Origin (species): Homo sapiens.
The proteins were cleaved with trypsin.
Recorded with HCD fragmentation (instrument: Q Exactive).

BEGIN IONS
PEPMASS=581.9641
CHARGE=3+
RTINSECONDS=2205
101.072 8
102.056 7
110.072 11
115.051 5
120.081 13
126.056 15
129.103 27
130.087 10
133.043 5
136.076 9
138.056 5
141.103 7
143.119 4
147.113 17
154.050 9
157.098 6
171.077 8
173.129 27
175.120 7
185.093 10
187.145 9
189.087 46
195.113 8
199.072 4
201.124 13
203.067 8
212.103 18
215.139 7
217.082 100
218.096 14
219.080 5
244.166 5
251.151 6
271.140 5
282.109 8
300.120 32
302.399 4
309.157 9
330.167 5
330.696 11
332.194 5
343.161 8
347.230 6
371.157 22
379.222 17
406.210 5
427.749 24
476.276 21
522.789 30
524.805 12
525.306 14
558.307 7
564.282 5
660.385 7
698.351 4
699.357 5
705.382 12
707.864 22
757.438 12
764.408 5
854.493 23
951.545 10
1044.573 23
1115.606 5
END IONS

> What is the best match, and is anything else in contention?
SEIPSDAPK(gg)TQESLK, 99%

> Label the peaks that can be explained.
* 101.07 = imm(Q)
* 102.06 = imm(E)
* 129.10 = y1-H2O
* 130.09 = y1-NH3
* 147.11 = y1
* 189.09 = a2
* 199.07 = b2-H2O
* 217.08 = b2
* 282.11 = internal-PSD-H2O
* 300.12 = internal-PSD
* 330.17 = b3
* 347.23 = y3
* 371.16 = internal-PSDA
* 476.28 = y4
* 522.79 = y8(2+)
* 558.31 = y9(2+)
* 698.35 = internal-PK(gg)TQE
* 699.36 = y12-NH3(2+)
* 705.38 = y6
* 707.86 = y12(2+)
* 764.41 = y13(2+)
* 1044.57 = y8
* 1115.61 = y9

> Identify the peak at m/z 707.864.
m/z 707.864 is y12(2+): the last 12 residues (PSDAPKTQESLK), charge 2+.